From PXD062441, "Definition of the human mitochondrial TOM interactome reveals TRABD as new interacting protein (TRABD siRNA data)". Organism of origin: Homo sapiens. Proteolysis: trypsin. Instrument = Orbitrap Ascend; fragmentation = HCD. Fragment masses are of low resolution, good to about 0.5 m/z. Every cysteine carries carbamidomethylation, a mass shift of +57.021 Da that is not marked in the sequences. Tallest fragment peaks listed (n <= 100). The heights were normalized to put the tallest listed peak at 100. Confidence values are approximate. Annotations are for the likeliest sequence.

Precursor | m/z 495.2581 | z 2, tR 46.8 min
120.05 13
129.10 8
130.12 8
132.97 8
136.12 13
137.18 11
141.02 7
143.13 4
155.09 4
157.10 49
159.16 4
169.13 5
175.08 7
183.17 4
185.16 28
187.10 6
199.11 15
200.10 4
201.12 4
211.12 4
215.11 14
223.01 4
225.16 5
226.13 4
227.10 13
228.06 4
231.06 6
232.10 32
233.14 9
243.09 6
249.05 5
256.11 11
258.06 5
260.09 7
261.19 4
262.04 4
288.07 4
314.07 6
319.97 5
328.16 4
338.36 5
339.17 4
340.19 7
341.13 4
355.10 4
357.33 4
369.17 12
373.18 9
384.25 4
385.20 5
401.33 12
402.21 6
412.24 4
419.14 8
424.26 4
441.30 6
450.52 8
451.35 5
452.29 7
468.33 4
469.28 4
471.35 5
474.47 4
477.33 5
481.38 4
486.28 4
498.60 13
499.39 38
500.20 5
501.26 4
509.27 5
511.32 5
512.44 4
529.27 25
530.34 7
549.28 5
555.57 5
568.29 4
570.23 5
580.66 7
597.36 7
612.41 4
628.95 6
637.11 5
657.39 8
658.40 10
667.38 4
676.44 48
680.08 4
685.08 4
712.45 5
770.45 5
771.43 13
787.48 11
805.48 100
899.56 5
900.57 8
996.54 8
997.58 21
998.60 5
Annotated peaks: y2 256.11 | y3 369.17 | y4 529.27 | y5 676.44 | y6 805.48 | b3 314.07 | y5-H2O 658.40 | y7-H2O 900.57 | a2 157.10 | y1 or b2 185.16 | b7-H2O or y6-H2O 787.48 | imm F 120.05 | y4 13C 530.34
Top hit: AIEFCIAR(+10.01) (very strong)
Chemical formula: C37[13C]6H70N8[15N]4O12S
Error: -2.3 ppm
Matched intensity: 35%
Cleavages seen: 5 of 7